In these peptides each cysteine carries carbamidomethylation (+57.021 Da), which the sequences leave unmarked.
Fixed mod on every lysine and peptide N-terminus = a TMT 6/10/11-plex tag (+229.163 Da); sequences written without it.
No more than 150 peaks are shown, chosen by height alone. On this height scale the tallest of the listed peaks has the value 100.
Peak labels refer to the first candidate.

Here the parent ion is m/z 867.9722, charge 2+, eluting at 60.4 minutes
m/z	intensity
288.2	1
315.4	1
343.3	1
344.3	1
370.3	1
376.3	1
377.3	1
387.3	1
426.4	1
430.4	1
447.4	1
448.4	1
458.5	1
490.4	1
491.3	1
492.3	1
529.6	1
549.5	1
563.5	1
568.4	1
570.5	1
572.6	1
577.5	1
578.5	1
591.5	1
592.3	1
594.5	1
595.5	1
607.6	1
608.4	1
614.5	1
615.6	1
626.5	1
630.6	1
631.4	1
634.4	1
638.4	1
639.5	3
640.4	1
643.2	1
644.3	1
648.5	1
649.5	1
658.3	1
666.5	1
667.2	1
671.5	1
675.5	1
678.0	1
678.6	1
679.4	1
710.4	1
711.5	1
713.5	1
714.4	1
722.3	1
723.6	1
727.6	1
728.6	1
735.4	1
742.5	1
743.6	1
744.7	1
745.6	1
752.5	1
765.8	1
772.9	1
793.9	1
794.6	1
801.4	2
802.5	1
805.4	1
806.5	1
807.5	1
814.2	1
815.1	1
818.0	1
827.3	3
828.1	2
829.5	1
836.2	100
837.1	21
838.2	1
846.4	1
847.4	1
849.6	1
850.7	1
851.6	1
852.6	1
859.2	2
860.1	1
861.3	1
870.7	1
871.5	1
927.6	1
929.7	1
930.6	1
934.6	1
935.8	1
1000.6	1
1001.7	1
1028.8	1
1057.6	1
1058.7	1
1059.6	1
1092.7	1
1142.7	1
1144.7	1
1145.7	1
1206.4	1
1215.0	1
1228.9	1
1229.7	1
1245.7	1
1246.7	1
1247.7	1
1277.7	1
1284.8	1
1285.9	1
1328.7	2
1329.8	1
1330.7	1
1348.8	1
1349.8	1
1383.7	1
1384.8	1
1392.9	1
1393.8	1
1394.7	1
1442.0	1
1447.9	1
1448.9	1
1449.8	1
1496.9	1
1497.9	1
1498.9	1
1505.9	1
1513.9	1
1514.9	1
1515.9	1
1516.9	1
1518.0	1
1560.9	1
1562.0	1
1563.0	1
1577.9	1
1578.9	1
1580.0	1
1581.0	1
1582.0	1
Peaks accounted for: y8 801.4, b11(2+) 639.5, y8 iso1 802.5
Best candidate: LM(+15.99)TSGAQGTNAAVIR
Confidence: 0.90
Modifications: oxidation on M2; Formula: C69[13C]4H128N21[15N]O24S; Theoretical neutral mass: 1733.9297 Da; Error: +0.1 ppm; Explained intensity: 3%; Backbone bonds with an ion: 2 of 14; Taxon: Synechococcus elongatus; Observed mass: 1733.930 Da; Order not fixed by the main ion series: L1-Q7, G8-A11, A12-R15

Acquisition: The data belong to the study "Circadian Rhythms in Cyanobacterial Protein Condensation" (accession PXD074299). In terms of species, the sample is from Synechococcus elongatus PCC 7942 = FACHB-805. Sample details: strain: PCC 7942; time: dusk; extract: insoluble pellet fraction. Proteolysis was carried out with trypsin. Acquisition details: instrument Orbitrap Fusion Lumos, fragmentation CID. Fragment masses are of low resolution, good to about 0.5 m/z.